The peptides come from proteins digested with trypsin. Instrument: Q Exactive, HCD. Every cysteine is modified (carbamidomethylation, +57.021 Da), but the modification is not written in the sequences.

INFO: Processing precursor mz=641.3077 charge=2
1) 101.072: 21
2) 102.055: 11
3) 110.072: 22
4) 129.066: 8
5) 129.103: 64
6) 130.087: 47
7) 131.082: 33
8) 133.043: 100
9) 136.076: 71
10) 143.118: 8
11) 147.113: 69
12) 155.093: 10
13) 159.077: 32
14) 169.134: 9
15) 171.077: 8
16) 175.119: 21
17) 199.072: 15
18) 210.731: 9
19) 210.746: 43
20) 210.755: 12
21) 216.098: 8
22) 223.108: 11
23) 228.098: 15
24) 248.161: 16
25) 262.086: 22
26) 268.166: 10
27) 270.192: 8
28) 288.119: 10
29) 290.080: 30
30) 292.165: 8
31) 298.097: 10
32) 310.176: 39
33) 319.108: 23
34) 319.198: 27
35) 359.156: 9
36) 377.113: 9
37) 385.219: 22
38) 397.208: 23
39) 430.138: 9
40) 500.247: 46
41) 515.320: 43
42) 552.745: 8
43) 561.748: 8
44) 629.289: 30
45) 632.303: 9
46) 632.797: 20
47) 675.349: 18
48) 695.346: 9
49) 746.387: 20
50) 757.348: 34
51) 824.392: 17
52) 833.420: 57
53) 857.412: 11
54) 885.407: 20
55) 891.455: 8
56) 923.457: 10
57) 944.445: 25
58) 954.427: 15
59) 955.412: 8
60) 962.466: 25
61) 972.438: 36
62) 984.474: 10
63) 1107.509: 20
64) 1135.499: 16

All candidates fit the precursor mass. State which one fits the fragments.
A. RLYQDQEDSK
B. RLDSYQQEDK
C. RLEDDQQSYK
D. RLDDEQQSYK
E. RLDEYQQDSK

Pick D, RLDDEQQSYK. Matched b and y ion counts: 3 for A, 4 for B, 9 for C, 11 for D and 4 for E.

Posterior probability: 99%
What each peak is: 147.113 [y1 +K]; 310.176 [y2 +Y]; 397.208 [y3 +S]; 270.192 [b2 +RL]; 385.219 [b3 +D]; 500.247 [b4 +D]; 629.289 [b5 +E]; 757.348 [b6 +Q]; 885.407 [b7 +Q]; 972.438 [b8 +S]; 1135.499 [b9 +Y]; 129.103 [y1-H2O]; 130.087 [y1-NH3]; 292.165 [y2-H2O]; 954.427 [b8-H2O]; 955.412 [b8-NH3]; 857.412 [a7]; 944.445 [a8]; 1107.509 [a9]; 632.303 [precursor-H2O^2]; 632.797 [precursor-NH3^2]; 101.072 [imm. Q]; 102.055 [imm. E]; 136.076 [imm. Y]